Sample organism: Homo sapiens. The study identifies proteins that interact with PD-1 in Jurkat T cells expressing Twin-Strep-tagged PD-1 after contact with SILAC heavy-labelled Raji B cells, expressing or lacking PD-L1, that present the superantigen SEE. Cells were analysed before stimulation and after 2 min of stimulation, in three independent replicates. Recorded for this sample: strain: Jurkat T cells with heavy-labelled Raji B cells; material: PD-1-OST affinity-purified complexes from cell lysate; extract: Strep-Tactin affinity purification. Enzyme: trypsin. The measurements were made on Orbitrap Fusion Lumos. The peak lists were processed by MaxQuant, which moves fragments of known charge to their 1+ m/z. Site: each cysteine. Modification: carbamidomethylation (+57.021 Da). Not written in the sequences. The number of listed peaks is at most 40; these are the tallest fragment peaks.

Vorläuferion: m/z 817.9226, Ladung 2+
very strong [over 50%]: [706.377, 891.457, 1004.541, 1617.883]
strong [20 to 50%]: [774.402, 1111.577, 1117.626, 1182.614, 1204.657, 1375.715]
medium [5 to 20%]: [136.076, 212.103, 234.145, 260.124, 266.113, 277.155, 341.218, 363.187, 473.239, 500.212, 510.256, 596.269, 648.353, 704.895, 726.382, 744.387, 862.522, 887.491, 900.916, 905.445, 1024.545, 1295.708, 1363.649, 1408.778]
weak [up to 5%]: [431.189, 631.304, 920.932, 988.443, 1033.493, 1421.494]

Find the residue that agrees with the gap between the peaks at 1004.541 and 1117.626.
Measured gap 113.085 versus residue mass 113.084: a match to leucine or isoleucine (L/I).

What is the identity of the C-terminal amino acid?
It is lysine (K).

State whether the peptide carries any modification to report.
No.

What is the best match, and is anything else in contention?
SATGNSILGQPVFESK (prob. 0.99)

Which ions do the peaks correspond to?
y_9+ at 1004.541, y_8+ at 891.457, y_6+ at 706.377, y_15++ at 774.402, y_10+ at 1117.626, y_13+ at 1375.715, y_11+ at 1204.657, y_4+ at 510.256, b_6-H2O+ at 500.212, y_3+ at 363.187, y_2+ at 234.145, int PVFE at 473.239, b_8+ at 744.387, b_8-H2O+ at 726.382, b_3+ at 260.124, b_5+ at 431.189, b_7+ at 631.304

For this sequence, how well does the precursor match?
Error in ppm: -0.3 (calculated m/z 817.9229).

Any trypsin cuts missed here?
No missed sites.

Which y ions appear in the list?
y2, y3, y4, y6, y8, y9, y10, y11, y13 and y15.